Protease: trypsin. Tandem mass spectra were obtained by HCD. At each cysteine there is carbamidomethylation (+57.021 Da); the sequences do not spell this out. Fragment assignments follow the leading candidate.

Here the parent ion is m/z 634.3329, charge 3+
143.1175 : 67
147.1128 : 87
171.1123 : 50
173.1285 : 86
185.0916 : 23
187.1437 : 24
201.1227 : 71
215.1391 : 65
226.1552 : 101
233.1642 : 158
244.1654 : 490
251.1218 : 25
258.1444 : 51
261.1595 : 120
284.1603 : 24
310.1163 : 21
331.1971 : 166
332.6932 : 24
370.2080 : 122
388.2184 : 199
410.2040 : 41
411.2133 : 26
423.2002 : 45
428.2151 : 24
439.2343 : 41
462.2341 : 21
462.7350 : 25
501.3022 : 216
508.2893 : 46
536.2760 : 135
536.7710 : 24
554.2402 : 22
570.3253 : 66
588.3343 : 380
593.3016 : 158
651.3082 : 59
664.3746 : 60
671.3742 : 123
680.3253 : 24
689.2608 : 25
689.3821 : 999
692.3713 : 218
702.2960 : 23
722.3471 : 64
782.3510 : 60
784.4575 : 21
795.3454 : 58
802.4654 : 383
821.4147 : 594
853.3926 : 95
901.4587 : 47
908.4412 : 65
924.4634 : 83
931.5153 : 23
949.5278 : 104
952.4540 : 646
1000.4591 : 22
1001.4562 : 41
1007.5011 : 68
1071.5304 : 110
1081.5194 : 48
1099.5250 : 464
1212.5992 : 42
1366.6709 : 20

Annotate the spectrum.
147.1128 (y1 +K), 244.1654 (y2 +P), 331.1971 (y3 +S), 388.2184 (y4 +G), 501.3022 (y5 +L), 588.3343 (y6 +S), 689.3821 (y7 +T), 802.4654 (y8 +I), 949.5278 (y9 +F), 901.4587 (y17^2), 171.1123 (b2 +VA), 536.2760 (b5 +LDH), 593.3016 (b6 +G), 692.3713 (b7 +V), 821.4147 (b8 +E), 411.2133 (b8^2), 952.4540 (b9 +M), 1099.5250 (b10 +F), 1212.5992 (b11 +I), 226.1552 (y2-H2O), 370.2080 (y4-H2O), 570.3253 (y6-H2O), 671.3742 (y7-H2O), 784.4575 (y8-H2O), 931.5153 (y9-H2O), 1081.5194 (b10-H2O), 143.1175 (a2), 508.2893 (a5), 664.3746 (a7), 924.4634 (a9), 1071.5304 (a10), 173.1285 (internal SL-CO), 185.0916 (internal SP), 187.1437 (internal IT-CO), 201.1227 (internal SL), 215.1391 (internal IT), 233.1642 (internal FI-CO), 258.1444 (internal SLG), 261.1595 (internal FI), 310.1163 (internal DHG), 423.2002 (internal LDHG)

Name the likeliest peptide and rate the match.
VALDHGVEMFITSLGSPK
P(correct): 99%

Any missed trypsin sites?
Count: 0.

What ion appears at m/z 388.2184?
What appears at m/z 388.2184 is y4, namely the last 4 residues (GSPK), charge 1+.

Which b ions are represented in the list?
b2, b5, b6, b7, b8, b9, b10 and b11.